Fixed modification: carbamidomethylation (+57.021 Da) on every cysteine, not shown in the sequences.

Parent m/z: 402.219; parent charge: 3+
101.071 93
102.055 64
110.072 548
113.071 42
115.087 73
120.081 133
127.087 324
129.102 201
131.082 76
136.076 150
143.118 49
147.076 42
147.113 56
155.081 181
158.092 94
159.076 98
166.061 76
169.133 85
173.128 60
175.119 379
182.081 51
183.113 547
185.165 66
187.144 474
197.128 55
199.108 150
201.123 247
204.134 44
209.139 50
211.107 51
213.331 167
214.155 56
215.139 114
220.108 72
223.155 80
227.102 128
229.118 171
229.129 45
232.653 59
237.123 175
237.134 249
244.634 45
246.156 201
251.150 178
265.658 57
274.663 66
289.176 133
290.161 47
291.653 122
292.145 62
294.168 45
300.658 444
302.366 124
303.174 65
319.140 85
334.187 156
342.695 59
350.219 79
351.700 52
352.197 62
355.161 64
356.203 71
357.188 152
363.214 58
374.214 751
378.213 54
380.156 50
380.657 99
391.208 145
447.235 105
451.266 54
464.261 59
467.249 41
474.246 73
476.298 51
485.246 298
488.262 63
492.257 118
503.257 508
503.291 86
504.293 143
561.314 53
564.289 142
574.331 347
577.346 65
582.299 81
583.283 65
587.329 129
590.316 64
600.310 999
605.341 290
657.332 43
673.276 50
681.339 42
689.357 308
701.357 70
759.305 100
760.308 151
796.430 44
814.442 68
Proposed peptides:
- GPVHLTPEQAR (confidence 99%)
Chemical formula: C52H85N17O16
Theoretical neutral mass: 1203.6360 Da
Share of listed intensity explained: 62%
Cleavages seen: 8 of 10
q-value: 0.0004
Observed mass: 1203.635 Da
Peak assignments: [(600.310, "y5"), (374.214, "y3"), (110.072, "Imm-H"), (503.257, "y4"), (187.144, "int(LT-CO)"), (300.658, "y5++"), (175.119, "y1"), (127.087, "a2"), (485.246, "y4-H2O"), (605.341, "b6"), (237.134, "int(VH)"), (246.156, "y2"), (155.081, "b2"), (251.150, "int(HL)"), (334.187, "int(PVH)"), (357.188, "y3-NH3"), (199.108, "int(TP)"), (391.208, "b4"), (504.293, "b5"), (587.329, "b6-H2O"), (227.102, "int(PE)"), (291.653, "y5-H2O++"), (215.139, "int(LT)"), (158.092, "y1-NH3"), (101.071, "Imm-Q"), (169.133, "int(PV-CO)"), (582.299, "y5-H2O"), (223.155, "int(HL-CO)"), (350.219, "int(VHL)"), (356.203, "y3-H2O"), (701.357, "y6"), (814.442, "y7"), (583.283, "y5-NH3"), (303.174, "b6++"), (577.346, "a6"), (102.055, "Imm-E"), (355.161, "int(PEQ)"), (292.145, "y5-NH3++"), (352.197, "int(HLT)"), (342.695, "b7-H2O++"), (363.214, "a4"), (197.128, "int(PV)"), (451.266, "int(VHLT)"), (351.700, "b7++"), (476.298, "a5"), (209.139, "int(VH-CO)"), (294.168, "b6-H2O++"), (229.129, "y2-NH3"), (796.430, "y7-H2O"), (467.249, "y8-H2O++")]

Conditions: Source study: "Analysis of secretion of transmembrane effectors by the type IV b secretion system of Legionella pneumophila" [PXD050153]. The sample derives from Legionella pneumophila. Sucrose gradient membrane fractionation into 12 fractions, optional 8 M urea extraction, SDS-PAGE, in-gel trypsin/chymotrypsin digestion; Easy-nLC 1200 reversed phase 57 or 87 min gradient, Q Exactive HF data-dependent HCD. The digestion used trypsin. The fragmentation method was HCD.